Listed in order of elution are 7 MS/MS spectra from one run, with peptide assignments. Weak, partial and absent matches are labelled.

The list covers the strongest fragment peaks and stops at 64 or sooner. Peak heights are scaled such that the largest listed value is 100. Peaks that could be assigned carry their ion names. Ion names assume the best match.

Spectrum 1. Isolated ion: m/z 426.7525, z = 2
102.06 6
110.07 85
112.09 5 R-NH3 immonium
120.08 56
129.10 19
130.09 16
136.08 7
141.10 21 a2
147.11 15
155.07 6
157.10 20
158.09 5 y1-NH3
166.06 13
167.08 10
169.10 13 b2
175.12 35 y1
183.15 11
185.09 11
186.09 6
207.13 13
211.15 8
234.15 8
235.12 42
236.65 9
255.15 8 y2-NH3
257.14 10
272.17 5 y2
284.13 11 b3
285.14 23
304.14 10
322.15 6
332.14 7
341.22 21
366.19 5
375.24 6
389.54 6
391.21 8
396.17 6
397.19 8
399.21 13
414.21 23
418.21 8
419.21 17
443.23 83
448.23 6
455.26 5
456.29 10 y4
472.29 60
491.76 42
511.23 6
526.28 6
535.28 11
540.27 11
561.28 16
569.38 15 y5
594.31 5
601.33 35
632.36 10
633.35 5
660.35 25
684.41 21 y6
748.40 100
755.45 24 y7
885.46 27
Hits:
  PADIAIPR (90%)

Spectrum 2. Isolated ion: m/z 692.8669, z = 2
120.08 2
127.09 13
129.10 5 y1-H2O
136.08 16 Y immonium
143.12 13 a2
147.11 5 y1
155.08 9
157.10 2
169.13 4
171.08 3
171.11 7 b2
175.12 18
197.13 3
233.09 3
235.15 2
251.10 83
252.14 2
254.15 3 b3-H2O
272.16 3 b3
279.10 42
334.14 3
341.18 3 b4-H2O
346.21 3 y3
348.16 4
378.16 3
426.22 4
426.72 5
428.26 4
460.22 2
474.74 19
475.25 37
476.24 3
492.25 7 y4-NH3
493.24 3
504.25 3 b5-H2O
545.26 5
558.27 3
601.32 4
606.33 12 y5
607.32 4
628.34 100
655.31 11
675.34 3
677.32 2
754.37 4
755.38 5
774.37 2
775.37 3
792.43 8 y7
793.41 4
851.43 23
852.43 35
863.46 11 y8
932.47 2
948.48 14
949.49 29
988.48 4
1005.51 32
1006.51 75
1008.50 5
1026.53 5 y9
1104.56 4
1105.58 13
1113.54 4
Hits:
  GITSYAVSPYAQK (90%)

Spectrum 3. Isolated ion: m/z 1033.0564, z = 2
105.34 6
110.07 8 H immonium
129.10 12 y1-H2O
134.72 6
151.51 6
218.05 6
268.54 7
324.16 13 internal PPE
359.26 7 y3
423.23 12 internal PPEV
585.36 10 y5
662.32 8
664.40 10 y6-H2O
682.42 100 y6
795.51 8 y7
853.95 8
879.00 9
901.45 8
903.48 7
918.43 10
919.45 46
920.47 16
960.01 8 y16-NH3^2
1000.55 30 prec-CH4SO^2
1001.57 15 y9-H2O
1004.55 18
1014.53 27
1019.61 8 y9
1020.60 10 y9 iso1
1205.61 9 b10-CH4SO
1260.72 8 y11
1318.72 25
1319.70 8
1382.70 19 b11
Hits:
  KDHM(+15.99)YLQLSHLPPEVLK picked at isotope +1 (90%)

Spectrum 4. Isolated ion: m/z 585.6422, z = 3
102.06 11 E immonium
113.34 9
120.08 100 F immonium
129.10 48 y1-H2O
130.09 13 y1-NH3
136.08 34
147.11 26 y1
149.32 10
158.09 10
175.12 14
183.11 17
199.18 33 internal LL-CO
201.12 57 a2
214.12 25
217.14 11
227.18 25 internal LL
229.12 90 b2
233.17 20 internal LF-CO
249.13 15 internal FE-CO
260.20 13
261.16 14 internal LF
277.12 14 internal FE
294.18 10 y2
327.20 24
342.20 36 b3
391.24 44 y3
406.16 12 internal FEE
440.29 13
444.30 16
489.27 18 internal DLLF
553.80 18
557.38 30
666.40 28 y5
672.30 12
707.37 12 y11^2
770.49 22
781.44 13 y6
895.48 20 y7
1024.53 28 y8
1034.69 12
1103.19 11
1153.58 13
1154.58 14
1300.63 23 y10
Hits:
  IDLLFEENN(+0.98)FKPFK (90%)
  IDLLFEEN(+0.98)NFKPFK (5%)
The fragments leave the site open.

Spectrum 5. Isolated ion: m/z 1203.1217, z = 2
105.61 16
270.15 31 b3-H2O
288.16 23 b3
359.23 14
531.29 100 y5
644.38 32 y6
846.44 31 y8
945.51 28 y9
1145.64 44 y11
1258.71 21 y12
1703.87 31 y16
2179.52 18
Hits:
  SSLVNSLTNDDISIVSDIPGTTR picked at isotope +1 (90%)

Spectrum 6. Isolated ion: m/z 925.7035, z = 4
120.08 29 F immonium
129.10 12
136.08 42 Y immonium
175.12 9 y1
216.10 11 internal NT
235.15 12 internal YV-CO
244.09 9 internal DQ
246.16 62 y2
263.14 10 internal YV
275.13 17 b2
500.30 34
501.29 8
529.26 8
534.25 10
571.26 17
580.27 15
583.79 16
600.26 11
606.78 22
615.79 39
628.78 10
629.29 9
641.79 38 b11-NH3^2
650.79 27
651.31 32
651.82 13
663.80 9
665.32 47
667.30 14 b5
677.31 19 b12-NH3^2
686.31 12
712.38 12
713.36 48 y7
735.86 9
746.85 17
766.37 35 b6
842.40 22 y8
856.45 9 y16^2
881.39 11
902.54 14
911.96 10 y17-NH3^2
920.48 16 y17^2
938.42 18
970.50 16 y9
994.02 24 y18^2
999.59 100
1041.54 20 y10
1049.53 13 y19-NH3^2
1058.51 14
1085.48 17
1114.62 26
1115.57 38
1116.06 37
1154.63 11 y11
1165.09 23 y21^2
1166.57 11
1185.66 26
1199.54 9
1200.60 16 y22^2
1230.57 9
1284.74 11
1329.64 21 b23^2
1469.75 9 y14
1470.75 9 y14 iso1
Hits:
  HHQTYVNGFNTAVDQFQELSDLLAKEPSPAN(+0.98)AR picked at isotope +1 (45%)

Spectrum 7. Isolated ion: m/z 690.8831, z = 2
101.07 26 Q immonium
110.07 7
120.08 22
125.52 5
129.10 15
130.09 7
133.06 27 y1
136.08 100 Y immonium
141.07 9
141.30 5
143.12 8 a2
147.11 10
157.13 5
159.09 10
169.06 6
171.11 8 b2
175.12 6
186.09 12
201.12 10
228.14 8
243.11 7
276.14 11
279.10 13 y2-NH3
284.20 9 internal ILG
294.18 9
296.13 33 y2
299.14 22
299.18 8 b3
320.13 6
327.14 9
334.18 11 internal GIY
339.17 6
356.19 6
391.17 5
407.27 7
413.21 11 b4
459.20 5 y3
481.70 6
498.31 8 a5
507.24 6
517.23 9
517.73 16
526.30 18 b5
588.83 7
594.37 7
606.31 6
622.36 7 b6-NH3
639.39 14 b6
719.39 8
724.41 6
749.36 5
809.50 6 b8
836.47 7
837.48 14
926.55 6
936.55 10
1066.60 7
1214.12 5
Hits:
  AVQNIILGIYYN (99%)

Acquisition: Origin (species): Saccharomyces cerevisiae. Percoll-gradient purified mitochondria from YPGlyA-grown cells, guanidine lysis, acetone precipitation, tryptic digestion; Evosep One with Orbitrap Exploris 480, DDA positive mode; searches include phosphoadenosine (HKSTY) and phosphorylation variable modifications. Recorded for this sample: material: mitochondria; genotype: fmp40 deletion; method: Orbitrap Exploris 480, DDA positive mode. The enzyme used for digestion was trypsin. Fragmentation: HCD.